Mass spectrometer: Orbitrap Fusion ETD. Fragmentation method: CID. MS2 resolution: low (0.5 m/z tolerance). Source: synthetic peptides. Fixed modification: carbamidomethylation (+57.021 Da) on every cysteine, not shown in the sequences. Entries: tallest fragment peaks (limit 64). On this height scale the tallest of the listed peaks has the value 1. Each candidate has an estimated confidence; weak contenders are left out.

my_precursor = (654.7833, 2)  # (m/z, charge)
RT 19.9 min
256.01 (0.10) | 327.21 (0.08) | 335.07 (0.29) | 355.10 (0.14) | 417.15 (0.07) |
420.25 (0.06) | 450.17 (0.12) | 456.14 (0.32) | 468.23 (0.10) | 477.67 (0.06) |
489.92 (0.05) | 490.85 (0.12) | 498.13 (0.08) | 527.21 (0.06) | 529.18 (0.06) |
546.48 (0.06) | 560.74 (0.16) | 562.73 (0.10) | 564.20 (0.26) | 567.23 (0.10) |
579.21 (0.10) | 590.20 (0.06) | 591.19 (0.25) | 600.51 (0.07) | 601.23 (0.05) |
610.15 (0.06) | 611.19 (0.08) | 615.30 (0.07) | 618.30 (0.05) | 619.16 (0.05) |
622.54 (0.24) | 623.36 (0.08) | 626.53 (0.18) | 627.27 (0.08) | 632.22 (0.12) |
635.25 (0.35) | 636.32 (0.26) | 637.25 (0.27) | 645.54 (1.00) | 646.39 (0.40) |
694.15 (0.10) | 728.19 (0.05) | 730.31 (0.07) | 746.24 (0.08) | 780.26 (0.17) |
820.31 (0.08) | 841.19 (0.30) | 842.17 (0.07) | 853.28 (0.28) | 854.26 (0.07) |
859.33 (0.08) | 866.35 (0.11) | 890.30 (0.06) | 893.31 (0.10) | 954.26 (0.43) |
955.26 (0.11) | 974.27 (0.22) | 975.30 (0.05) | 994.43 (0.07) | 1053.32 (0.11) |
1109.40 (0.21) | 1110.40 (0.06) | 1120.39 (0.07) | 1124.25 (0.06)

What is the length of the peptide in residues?
11 residues long.

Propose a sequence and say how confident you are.
SPAVIM(ox)DEDCR
Confidence in the match: 0.99

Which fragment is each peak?
256.01 b3, 327.21 a4, 335.07 y2, 355.10 b4, 450.17 y3 or b5-H2O, 468.23 b5, 477.67 y7^2+, 527.21 y8^2+, 562.73 y9^2+, 579.21 y4, 611.19 y10^2+, 615.30 b6, 645.54 prec-H2O^2+, 694.15 y5, 730.31 b7, 841.19 y6, 842.17 y6 13C, 859.33 b8, 954.26 y7, 955.26 y7 13C, 974.27 b9, 975.30 b9 13C, 1053.32 y8, 1124.25 y9

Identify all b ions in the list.
b3, b4, b5, b6, b7, b8 and b9.

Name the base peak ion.
The ion prec-H2O^2+ accounts for m/z 645.54: the whole peptide after loss of water.